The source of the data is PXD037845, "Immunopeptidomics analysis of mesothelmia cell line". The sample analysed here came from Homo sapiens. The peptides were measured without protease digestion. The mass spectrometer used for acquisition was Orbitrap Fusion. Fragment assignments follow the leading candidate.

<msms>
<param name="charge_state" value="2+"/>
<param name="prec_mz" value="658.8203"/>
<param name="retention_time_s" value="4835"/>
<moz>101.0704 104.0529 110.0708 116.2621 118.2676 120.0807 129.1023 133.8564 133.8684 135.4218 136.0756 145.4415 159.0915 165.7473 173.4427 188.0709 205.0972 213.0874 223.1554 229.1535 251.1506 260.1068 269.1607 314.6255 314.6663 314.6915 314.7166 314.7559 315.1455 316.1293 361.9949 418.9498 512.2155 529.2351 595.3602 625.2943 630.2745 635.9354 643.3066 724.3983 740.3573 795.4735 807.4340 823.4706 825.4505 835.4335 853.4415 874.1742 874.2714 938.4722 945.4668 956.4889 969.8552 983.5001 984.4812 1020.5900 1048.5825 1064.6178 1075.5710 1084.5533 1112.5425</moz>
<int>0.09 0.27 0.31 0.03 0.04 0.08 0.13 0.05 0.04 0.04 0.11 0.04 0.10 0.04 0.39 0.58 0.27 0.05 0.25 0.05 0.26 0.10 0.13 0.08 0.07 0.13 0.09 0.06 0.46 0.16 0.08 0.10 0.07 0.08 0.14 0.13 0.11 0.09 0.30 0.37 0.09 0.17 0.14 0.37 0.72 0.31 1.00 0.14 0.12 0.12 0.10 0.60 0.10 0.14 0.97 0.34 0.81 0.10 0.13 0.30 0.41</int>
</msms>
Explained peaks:
| m/z | ion |
|---|---|
| 205.10 | y1 +W |
| 945.47 | y7 |
| 643.31 | b5 |
| 740.36 | b6 +P |
| 853.44 | b7 +L |
| 984.48 | b8 +M |
| 1112.54 | b9 +Q |
| 315.15 | y2-H2O |
| 316.13 | y2-NH3 |
| 625.29 | b5-H2O |
| 835.43 | b7-H2O |
| 825.45 | a7 |
| 956.49 | a8 |
| 101.07 | immonium Q |
| 104.05 | immonium M |
| 159.09 | immonium W |
Potential peptides:
- EEIRDPLMQW (99%)
Chemical formula: C58H89N15O18S; Error: +2.3 ppm; Explained intensity: 46%; Bond coverage: 6 of 9; From protein: Biotin--protein ligase (HLCS, P50747); Protein's organism: Homo sapiens; Neutral mass: 1315.626 Da; Residues the ladder does not order: E1-I3, R4-D5